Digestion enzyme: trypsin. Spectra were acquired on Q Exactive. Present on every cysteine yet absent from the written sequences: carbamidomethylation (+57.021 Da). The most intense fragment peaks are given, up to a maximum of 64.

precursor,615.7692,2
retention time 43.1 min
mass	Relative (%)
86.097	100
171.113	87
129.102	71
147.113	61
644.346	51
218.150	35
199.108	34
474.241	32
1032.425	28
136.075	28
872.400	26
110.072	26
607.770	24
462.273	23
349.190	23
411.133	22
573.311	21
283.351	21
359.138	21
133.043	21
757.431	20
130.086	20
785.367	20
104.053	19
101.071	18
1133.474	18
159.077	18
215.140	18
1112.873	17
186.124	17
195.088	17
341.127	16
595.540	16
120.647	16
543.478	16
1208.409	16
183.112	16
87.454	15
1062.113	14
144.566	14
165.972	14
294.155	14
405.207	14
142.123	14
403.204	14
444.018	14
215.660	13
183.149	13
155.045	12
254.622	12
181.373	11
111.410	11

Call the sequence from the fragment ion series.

Converting the precursor at m/z 615.7692 (2+) to neutral mass gives 1229.524 Da.

Reading the y ions from the C-terminus, with water plus a proton (19.018) as the start:
y1 147.113: +128.095 = K
y2 218.150: +71.037 = A
y3 349.190: +131.040 = M
y4 462.273: +113.083 = L/I
y6 785.367: +323.094 = a gap consistent with C(+57.02) + Y
y7 872.400: +87.033 = S
y8 1032.425: +160.025 = C(+57.02)
y9 1133.474: +101.049 = T
Subtract the last y ion from the whole peptide (MH+): 97.06 = P

b series | from N-terminus | start H+ (1.007):
b2 199.108: +198.101 = a gap consistent with P + T
b3 359.138: +160.030 = C(+57.02)

From these steps alone: PTCS[323.094]LMAK. Read L as L or I.

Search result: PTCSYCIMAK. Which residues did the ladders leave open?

323.094 Da is YC[+57.0215], whose residues add up to 323.094.
The peptide's calculated mass is 1229.524 Da.

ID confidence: firm, 99%
Peak assignments: 147.11 -> y(1); 218.15 -> y(2); 349.19 -> y(3); 462.27 -> y(4); 785.37 -> y(6); 872.40 -> y(7); 1032.43 -> y(8); 1133.47 -> y(9); 199.11 -> b(2); 359.14 -> b(3); 129.10 -> y(1)-18; 130.09 -> y(1)-17; 341.13 -> b(3)-18; 171.11 -> a(2); 411.13 -> int CSY; 86.10 -> immonium L/I; 104.05 -> immonium M; 133.04 -> immonium C(cam); 136.08 -> immonium Y